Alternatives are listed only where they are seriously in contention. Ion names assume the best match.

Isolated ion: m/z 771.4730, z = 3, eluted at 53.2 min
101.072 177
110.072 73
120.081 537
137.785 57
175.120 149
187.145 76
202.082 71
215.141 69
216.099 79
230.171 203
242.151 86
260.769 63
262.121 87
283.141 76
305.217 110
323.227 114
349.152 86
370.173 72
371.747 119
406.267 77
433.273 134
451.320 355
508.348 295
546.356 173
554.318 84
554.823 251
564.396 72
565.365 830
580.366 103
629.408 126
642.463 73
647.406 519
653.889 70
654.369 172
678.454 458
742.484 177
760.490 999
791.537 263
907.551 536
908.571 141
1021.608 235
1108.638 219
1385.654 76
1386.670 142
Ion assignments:
b4: 760.490
y3: 565.365
F immonium: 120.081
b5: 907.551
b3: 647.406
y4: 678.454
y1: 451.320
y2: 508.348
y5: 791.537
b6: 1021.608
b7: 1108.638
Q immonium: 101.072
b4-H2O: 742.484
b2: 546.356
b1: 433.273
whole tag: 305.217
internal-FN: 262.121
internal-FNS: 349.152
internal-SQ: 216.099
internal-LT-CO: 187.145
internal-NS: 202.082
internal-LT: 215.141
Suggested sequence: (+304.21)-QLTIFNSQATIIIGGK(+304.21)
Chance of being right: 0.99
Modified residues: a TMTpro tag on the N-terminus and a TMTpro tag on K16
Elemental formula: C93[13C]14H180N22[15N]4O29
Calculated mass: 2311.3761 Da
Error: +9.1 ppm
Explained intensity: 73%
Backbone bonds with an ion: 12 of 15
Protein's organism: Mus musculus
Measured neutral mass: 2311.397 Da
Residues whose order the peaks leave open: Q8-I11

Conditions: Origin (species): Mus musculus. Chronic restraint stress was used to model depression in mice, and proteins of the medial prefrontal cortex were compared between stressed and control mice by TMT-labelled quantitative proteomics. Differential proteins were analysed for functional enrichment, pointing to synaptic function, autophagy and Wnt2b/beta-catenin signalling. Sample conditions: material: medial prefrontal cortex. Proteins were cut into peptides with trypsin. The data come from Orbitrap Fusion Lumos.